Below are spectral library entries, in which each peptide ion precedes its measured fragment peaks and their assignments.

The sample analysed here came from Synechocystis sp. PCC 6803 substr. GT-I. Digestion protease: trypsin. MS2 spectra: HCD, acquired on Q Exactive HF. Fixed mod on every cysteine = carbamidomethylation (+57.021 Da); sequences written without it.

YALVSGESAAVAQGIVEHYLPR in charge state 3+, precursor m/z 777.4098
<peaks>
ion at 175.119, 0.03 y1+
ion at 178.053, 0.05
ion at 185.129, 0.06 int(AL)
ion at 185.165, 0.26 int(LV-CO)
ion at 187.072, 0.03 int(GE)
ion at 187.108, 0.03 int(VS)
ion at 201.124, 0.06
ion at 207.113, 0.36 a2+
ion at 210.025, 0.13
ion at 213.160, 0.10 int(LV)
ion at 219.112, 0.04
ion at 230.114, 0.07 int(SAA)
ion at 235.108, 1.00 b2+
ion at 242.150, 0.07 int(AAV)
ion at 272.172, 0.26 y2+
ion at 274.103, 0.08 int(SGE)
ion at 282.181, 0.03
ion at 301.115, 0.03
ion at 303.170, 0.13
ion at 304.190, 0.05
ion at 329.183, 0.03 int(SAAV)
ion at 348.192, 0.57 b3+
ion at 357.250, 0.03
ion at 372.159, 0.03
ion at 385.256, 0.09 y3+
ion at 414.162, 0.03
ion at 419.265, 0.11 a4+
ion at 432.174, 0.06
ion at 447.260, 0.08 b4+
ion at 485.200, 0.08
ion at 503.208, 0.16
ion at 548.320, 0.12 y4+
ion at 584.269, 0.08
ion at 602.280, 0.12
ion at 641.850, 0.11 y11++
ion at 685.379, 0.20 y5+
ion at 691.384, 0.07 y12++
ion at 726.902, 0.10 y13++
ion at 762.416, 0.05 y14++
ion at 762.925, 0.06
ion at 772.479, 0.07
ion at 805.935, 0.12 y15++
ion at 814.423, 0.18 y6+
ion at 830.408, 0.03
ion at 836.453, 0.09
ion at 898.970, 0.16 y17++
ion at 913.489, 0.27 y7+
ion at 921.508, 0.13
ion at 933.975, 0.03 y18-NH3++
ion at 942.486, 0.49 y18++
ion at 955.464, 0.07
ion at 992.020, 0.16 y19++
ion at 1022.517, 0.03
ion at 1026.574, 0.06 y8+
ion at 1049.060, 0.03
ion at 1073.492, 0.07
ion at 1083.595, 0.43 y9+
ion at 1141.518, 0.07
ion at 1194.625, 0.06 y10-NH3+
ion at 1211.653, 0.28 y10+
ion at 1282.691, 0.59 y11+
ion at 1381.762, 0.23 y12+
ion at 1452.798, 0.14 y13+
ion at 1610.867, 0.03 y15+
</peaks>
Posterior probability: 99%

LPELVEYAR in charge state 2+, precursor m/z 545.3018
<peaks>
ion at 84.045, 0.03 immonium E-H2O
ion at 84.081, 0.05
ion at 86.097, 0.92 immonium L/I
ion at 102.055, 0.04 immonium E
ion at 120.081, 0.06
ion at 129.102, 0.11
ion at 136.076, 0.04 immonium Y
ion at 147.113, 0.08
ion at 157.134, 0.05
ion at 169.134, 0.04
ion at 173.093, 0.04
ion at 175.119, 0.14 y1+
ion at 183.149, 0.18 a2+
ion at 185.129, 0.03
ion at 186.088, 0.04
ion at 186.124, 0.11
ion at 197.129, 0.03
ion at 199.108, 0.20
ion at 199.181, 0.27
ion at 201.087, 0.05
ion at 204.135, 1.00
ion at 211.144, 0.13 b2+
ion at 211.366, 0.04
ion at 215.114, 0.05
ion at 215.139, 0.05
ion at 227.103, 0.41
ion at 227.175, 0.10
ion at 240.134, 0.07
ion at 243.109, 0.44
ion at 246.157, 0.03 y2+
ion at 296.171, 0.03
ion at 297.156, 0.12
ion at 300.131, 0.08
ion at 303.203, 0.23
ion at 312.192, 0.04 a3+
ion at 314.182, 0.87
ion at 324.168, 0.04
ion at 340.187, 0.33 b3+
ion at 342.177, 0.51
ion at 354.178, 0.03
ion at 360.224, 0.35
ion at 371.204, 0.24
ion at 381.189, 0.12
ion at 399.198, 0.13
ion at 409.220, 0.11 y3+
ion at 417.209, 0.04
ion at 425.274, 0.03
ion at 431.262, 0.15
ion at 439.256, 0.03 int(PELV)
ion at 479.753, 0.05 y8-H2O++
ion at 488.284, 0.04
ion at 488.759, 0.78 y8++
ion at 500.262, 0.03
ion at 527.294, 0.22
ion at 532.325, 0.03
ion at 538.263, 0.27 y4+
ion at 637.331, 0.37 y5+
ion at 703.418, 0.03
ion at 750.415, 0.48 y6+
ion at 860.492, 0.08
ion at 861.487, 0.12
ion at 862.478, 0.06
ion at 879.457, 0.42 y7+
ion at 976.509, 0.14 y8+
</peaks>
Posterior probability: 99%

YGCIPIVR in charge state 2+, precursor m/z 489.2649
<peaks>
ion at 70.066, 0.03 immonium P
ion at 72.082, 0.02 immonium V
ion at 86.097, 0.10 immonium L/I
ion at 119.049, 0.01
ion at 120.081, 0.02
ion at 133.043, 0.25 immonium C(cam)
ion at 136.076, 0.70 immonium Y
ion at 147.044, 0.02
ion at 148.076, 0.03
ion at 155.118, 0.02
ion at 173.129, 0.04
ion at 175.119, 0.15 y1+
ion at 183.149, 0.01 int(IP-CO)
ion at 185.165, 0.01
ion at 193.097, 0.07 a2+
ion at 211.144, 0.02 int(IP)
ion at 218.060, 0.04 int(GC)
ion at 221.092, 0.12 b2+
ion at 238.119, 0.05
ion at 240.134, 0.02
ion at 242.666, 0.04 y4++
ion at 246.127, 0.15 int(CI-CO)
ion at 257.161, 0.03 y2-NH3+
ion at 274.122, 0.03 int(CI)
ion at 274.187, 0.02 y2+
ion at 285.167, 0.01
ion at 286.151, 0.03
ion at 290.114, 0.16
ion at 303.178, 0.67
ion at 304.212, 0.02
ion at 310.213, 0.02 int(PIV)
ion at 331.143, 0.01 int(GCI)
ion at 353.128, 0.09 a3+
ion at 364.095, 0.01
ion at 375.203, 0.04
ion at 377.146, 0.02
ion at 381.123, 0.36 b3+
ion at 387.272, 0.02 y3+
ion at 403.197, 0.04
ion at 449.185, 0.01
ion at 466.213, 0.03
ion at 467.298, 0.05 y4-NH3+
ion at 472.216, 0.02
ion at 484.324, 1.00 y4+
ion at 503.293, 0.01
ion at 597.409, 0.19 y5+
ion at 757.440, 0.13 y6+
ion at 777.454, 0.01
ion at 814.461, 0.23 y7+
</peaks>
Posterior probability: 99%